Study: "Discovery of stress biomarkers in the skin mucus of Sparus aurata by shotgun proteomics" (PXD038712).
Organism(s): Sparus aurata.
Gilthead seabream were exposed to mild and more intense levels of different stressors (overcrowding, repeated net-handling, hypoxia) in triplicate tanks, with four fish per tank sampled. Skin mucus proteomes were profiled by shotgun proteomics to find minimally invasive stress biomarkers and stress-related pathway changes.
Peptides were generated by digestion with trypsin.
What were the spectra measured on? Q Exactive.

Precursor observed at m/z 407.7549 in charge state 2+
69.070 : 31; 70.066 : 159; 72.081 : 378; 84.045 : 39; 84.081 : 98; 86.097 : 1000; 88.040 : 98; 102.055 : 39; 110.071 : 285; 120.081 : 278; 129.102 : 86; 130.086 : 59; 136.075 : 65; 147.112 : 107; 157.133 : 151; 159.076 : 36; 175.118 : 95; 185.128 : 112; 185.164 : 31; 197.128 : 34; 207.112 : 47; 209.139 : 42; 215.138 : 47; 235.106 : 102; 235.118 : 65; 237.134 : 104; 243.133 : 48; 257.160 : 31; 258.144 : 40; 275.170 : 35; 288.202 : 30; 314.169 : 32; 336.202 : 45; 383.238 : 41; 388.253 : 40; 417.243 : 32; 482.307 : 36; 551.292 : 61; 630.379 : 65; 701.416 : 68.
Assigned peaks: 147.112 [y1 +K] | 275.170 [y2 +Q] | 388.253 [y3 +L] | 630.379 [y5 +LE] | 701.416 [y6 +A] | 185.128 [b2 +IA] | 129.102 [y1-H2O] | 130.086 [y1-NH3] | 257.160 [y2-H2O] | 258.144 [y2-NH3] | 157.133 [a2] | 215.138 [int LE-CO] | 243.133 [int LE] | 314.169 [int ALE] | 84.045 [imm. E-H2O] | 84.081 [imm. K-NH3] | 86.097 [imm. L/I] | 102.055 [imm. E]
Peptide candidates:
1. IALELQK [99%]
Monoisotopic mass: 813.4960 Da | Explained intensity: 50% | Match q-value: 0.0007 | Measured neutral mass: 813.495 Da